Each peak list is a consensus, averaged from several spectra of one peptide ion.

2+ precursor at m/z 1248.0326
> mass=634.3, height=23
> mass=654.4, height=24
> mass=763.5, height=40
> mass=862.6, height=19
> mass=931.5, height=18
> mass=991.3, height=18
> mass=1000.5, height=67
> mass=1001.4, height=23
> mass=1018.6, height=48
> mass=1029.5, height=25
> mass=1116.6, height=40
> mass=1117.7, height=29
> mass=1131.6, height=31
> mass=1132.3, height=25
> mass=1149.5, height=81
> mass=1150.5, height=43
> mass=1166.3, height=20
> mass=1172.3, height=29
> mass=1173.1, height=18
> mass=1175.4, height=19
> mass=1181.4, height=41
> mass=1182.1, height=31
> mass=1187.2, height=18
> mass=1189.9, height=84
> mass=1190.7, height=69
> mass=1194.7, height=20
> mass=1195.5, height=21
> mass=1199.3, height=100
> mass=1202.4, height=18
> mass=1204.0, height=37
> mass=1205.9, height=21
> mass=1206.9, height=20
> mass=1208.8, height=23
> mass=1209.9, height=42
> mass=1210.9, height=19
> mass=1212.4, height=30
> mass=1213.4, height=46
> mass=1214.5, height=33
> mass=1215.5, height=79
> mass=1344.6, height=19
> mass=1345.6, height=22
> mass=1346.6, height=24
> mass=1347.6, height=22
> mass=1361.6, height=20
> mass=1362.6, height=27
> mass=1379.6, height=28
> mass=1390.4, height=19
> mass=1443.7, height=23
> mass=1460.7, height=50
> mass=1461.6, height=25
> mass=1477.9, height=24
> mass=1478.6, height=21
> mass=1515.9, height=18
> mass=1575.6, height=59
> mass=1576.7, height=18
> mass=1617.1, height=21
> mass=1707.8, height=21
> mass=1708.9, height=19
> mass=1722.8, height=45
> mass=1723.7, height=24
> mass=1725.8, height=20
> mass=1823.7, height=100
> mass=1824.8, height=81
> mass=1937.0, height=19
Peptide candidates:
- GANNTTITFDNVMSS(ph)VENMVDR (confidence 0.75)
- GANNTTITFDNVMS(ph)SVENMVDR (confidence 0.15)
- GANNTTITFDNMVSS(ph)VENMVDR (confidence 0.10)
Marked peaks (best match): y5 (634.3) | b7-18 (654.4) | y6 (763.5) | y7 (862.6) | y8-98 (931.5) | y9-98 or b10-17 (1018.6) | y8 (1029.5) | y9 (1116.6) | y9 13C (1117.7) | b11-18 (1131.6) | b11 or y10-98 (1149.5) | precursor-98^2 (1199.3) | y11 (1346.6) | y11 13C (1347.6) | b13-18 (1361.6) | y12-98 or b13-17 (1362.6) | b13 (1379.6) | y12-17 (1443.7) | y12 (1460.7) | y12 13C (1461.6) | y13 (1575.6) | y13 13C (1576.7) | y14 (1722.8) | y14 13C (1723.7) | y15-98 (1725.8) | y15 (1823.7) | y15 13C (1824.8) | y16 (1937.0)

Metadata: Sampled organism(s): Plasmodium falciparum. Fragmentation used: CID. The fragment scans are low resolution (about ±0.5 m/z).